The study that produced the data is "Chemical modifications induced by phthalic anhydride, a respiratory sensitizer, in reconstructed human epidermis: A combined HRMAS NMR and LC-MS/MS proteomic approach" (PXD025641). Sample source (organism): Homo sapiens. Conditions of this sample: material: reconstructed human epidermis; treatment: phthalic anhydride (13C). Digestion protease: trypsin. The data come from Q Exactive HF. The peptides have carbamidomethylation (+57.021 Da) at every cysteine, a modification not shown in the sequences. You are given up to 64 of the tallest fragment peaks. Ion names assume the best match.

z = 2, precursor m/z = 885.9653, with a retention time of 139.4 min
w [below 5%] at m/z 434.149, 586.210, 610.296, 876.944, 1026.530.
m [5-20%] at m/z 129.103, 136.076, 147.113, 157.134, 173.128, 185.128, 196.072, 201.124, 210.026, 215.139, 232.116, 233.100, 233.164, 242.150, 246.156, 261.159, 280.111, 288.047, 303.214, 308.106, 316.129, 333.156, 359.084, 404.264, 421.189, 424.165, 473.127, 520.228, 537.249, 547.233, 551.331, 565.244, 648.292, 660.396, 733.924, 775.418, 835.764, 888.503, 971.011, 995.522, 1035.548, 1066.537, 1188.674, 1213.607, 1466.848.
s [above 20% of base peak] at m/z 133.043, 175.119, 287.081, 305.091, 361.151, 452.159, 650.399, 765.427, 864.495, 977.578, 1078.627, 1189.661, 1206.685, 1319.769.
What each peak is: 175.119: y_1 +R, 303.214: y_2 +K, 404.264: y_3 +T, 551.331: y_4 +F, 650.399: y_5 +V, 765.427: y_6 +D, 864.495: y_7 +V, 977.578: y_8 +L, 1078.627: y_9 +T, 1206.685: y_10 +Q, 1319.769: y_11 +I, 1466.848: y_12 +F, 733.924: y_12++, 305.091: b_3 +GSC, 452.159: b_4 +F, 565.244: b_5 +I, 1188.674: y_10-H2O, 1189.661: y_10-NH3, 287.081: b_3-H2O, 434.149: b_4-H2O, 547.233: b_5-H2O, 424.165: a_4, 537.249: a_5, 215.139: int(TL), 233.164: int(FI-CO), 242.150: int(IQ), 261.159: int(FI), 280.111: int(CF-CO), 308.106: int(CF), 421.189: int(CFI), 133.043: imm C(cam)
Candidate sequences:
#1 GSCFIQTLVDVFTKR	0.99
Molecular formula: C79H127N21O23S | Backbone bonds with an ion: 12 of 14 | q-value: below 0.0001 | Source protein: Caspase-14 (CASP14, P31944) | Location: 184-198 | Organism: Homo sapiens | Observed mass: 1769.916 Da | Order not fixed by the main ion series: G1-C3